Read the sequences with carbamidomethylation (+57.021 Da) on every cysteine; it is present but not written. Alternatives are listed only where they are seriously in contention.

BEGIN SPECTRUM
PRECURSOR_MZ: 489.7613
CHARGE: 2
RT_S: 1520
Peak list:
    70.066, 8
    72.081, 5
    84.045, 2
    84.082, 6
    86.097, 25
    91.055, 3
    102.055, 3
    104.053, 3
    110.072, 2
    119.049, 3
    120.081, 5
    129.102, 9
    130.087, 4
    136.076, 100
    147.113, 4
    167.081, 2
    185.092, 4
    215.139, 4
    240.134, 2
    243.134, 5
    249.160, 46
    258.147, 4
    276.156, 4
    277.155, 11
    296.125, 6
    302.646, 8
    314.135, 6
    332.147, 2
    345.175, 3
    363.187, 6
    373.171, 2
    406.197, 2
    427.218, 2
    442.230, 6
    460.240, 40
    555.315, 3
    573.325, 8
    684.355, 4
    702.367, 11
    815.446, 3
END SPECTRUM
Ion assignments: 147.11 [y1], 276.16 [y2], 363.19 [y3], 460.24 [y4], 573.33 [y5], 702.37 [y6], 815.45 [y7], 277.16 [b2], 406.20 [b3], 129.10 [y1-H2O], 130.09 [y1-NH3], 258.15 [y2-H2O], 345.18 [y3-H2O], 442.23 [y4-H2O], 555.32 [y5-H2O], 684.36 [y6-H2O], 249.16 [a2], 167.08 [PS-H2O internal], 185.09 [PS internal], 215.14 [LE-CO internal], 243.13 [LE internal], 296.13 [PSE-H2O internal], 314.14 [PSE internal], 427.22 [ELPS internal], 70.07 [immonium P], 84.05 [immonium E-H2O], 84.08 [immonium K-NH3], 86.10 [immonium L/I], 102.06 [immonium E], 136.08 [immonium Y]
Hits:
1. YLELPSEK (99%)
Modifications: none
Formula: C45H71N9O15
Precursor mass error: +1.1 ppm
Explained intensity: 91%
Bonds covered: 7 of 7
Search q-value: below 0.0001
Neutral mass: 977.508 Da
Order not shown by the fragments: none

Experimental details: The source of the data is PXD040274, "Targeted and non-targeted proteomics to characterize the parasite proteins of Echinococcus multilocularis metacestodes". Sample organism: Echinococcus multilocularis. The protein sample was treated with trypsin for digestion. For these spectra the fragmentation method was HCD.